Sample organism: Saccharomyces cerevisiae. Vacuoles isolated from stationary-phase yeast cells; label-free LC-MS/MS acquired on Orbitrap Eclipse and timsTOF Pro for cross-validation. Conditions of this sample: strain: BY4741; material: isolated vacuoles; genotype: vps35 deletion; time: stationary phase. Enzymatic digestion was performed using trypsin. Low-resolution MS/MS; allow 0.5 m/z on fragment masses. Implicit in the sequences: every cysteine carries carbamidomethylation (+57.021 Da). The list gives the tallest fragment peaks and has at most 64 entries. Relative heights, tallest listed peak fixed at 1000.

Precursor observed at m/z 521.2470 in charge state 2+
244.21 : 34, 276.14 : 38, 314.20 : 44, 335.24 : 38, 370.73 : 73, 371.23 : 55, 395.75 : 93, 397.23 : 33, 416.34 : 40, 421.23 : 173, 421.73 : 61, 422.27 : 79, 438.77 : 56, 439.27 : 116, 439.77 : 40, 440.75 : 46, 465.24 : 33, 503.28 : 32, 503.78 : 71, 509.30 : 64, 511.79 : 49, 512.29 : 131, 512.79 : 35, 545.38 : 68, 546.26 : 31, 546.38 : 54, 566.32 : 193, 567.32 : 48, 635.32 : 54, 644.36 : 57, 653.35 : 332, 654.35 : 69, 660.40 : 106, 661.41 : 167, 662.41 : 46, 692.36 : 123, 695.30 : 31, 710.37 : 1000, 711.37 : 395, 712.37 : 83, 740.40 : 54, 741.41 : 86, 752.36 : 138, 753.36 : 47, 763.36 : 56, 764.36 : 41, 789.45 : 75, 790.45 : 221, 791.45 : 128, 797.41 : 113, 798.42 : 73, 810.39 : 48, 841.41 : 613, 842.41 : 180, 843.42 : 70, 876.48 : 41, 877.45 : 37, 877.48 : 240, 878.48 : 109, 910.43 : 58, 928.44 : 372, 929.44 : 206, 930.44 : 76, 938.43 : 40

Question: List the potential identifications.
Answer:
1) LSMGSGSSTSK (almost certain, 99%)

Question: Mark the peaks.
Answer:
y8: 710.37
y9: 841.41
y8 13C: 711.37
y10: 928.44
y7: 653.35
b10-H2O: 877.48
b9-H2O: 790.45
y10 13C: 929.44
y6: 566.32
y9 13C: 842.41
y9++: 421.23
parent-H2O++: 512.29
b9-H2O 13C: 791.45
y8-H2O: 692.36
b10-H2O 13C: 878.48
y4: 422.27
y7 13C: 654.35
y5: 509.30
y10-H2O: 910.43
b4-H2O: 371.23
y7-H2O: 635.32
y6 13C: 567.32
b3-H2O: 314.20
y3: 335.24

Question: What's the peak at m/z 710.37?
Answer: At m/z 710.37 the ion is y8, which denotes the last 8 residues (GSGSSTSK), charge 1+.